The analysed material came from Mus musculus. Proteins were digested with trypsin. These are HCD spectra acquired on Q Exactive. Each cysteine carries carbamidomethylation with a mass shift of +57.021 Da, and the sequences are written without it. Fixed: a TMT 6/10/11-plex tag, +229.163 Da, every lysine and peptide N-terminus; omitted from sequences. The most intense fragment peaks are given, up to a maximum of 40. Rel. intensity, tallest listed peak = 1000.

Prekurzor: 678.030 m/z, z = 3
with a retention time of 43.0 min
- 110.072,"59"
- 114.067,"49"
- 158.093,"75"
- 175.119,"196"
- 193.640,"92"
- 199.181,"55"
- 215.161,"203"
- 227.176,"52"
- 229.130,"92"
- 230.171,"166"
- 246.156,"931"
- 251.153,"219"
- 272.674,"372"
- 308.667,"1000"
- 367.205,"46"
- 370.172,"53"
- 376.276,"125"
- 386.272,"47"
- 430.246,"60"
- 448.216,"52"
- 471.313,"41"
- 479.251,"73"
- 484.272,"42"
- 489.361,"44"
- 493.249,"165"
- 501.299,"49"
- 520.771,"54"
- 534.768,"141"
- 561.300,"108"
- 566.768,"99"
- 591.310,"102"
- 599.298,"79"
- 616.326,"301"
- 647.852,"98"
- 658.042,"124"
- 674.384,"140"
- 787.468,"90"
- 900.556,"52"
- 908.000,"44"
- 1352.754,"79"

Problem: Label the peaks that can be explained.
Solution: 175.119 [y1 +R], 246.156 [y2 +A], 448.216 [y4 +SD], 561.300 [y5 +L], 674.384 [y6 +L], 787.468 [y7 +L], 900.556 [y8 +L], 386.272 [b1 +R], 193.640 [b1 2+], 501.299 [b2 +D], 251.153 [b2 2+], 616.326 [b3 +D], 308.667 [b3 2+], 493.249 [b7 2+], 566.768 [b8 2+ +M[Oxidation]], 158.093 [y1-NH3], 229.130 [y2-NH3], 1352.754 [y13-CH4SO], 484.272 [b2-NH3], 599.298 [b3-NH3], 199.181 [internal-LL-CO], 227.176 [internal-LL], 370.172 [internal-PSGQ], 230.171 [intact tag]

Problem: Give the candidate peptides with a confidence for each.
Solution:
1) RDDPSGQM[Oxidation]LLLLSDAR, probability 99%

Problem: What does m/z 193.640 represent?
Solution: m/z 193.640: b1 2+, the first residue (R), charge 2+.

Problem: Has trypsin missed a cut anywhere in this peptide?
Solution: Total missed: 1 (after R1).